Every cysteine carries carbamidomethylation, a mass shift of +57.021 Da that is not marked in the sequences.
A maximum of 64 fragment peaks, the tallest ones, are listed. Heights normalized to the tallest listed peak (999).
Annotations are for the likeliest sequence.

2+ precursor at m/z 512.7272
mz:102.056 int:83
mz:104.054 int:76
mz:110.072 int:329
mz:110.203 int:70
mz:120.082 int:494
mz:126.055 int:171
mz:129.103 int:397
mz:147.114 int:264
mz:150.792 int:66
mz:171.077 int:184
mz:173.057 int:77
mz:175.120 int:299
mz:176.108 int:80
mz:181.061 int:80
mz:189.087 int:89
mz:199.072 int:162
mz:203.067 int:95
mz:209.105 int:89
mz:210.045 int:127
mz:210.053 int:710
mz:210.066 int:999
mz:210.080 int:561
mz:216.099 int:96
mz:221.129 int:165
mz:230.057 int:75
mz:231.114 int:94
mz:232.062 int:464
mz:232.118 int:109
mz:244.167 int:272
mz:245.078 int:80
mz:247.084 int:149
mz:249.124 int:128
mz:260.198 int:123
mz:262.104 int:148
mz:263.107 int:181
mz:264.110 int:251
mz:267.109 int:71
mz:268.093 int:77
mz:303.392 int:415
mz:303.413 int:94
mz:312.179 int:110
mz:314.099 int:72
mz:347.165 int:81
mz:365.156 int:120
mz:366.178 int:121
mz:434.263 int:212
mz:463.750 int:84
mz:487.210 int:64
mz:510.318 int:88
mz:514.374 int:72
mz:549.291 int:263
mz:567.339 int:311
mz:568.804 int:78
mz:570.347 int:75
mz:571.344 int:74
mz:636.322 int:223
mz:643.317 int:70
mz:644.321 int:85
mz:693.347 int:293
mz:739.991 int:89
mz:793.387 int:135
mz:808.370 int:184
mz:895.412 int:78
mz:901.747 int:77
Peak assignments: [(147.114, "y1"), (260.198, "y2"), (434.263, "y4"), (549.291, "y5"), (636.322, "y6"), (693.347, "y7"), (808.370, "y8"), (895.412, "y9"), (129.103, "y1-H2O"), (199.072, "b2-H2O"), (314.099, "b3-H2O"), (102.056, "a1"), (189.087, "a2")]
Assignment: ESDGSDSSLK
Estimated probability: 99%
Theoretical neutral mass: 1023.4356 Da
Precursor mass error: +4.1 ppm
Intensity explained: 21%
Bonds covered: 8 of 9
Protein: Aminopeptidase (Dmel\CG31198, Q8IN25)
Location: 532-541
Neutral mass: 1023.440 Da
Residues the ladder does not order: none

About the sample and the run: Taxonomy: Drosophila melanogaster. Proteins were proteolysed with trypsin. The method of fragmentation was HCD.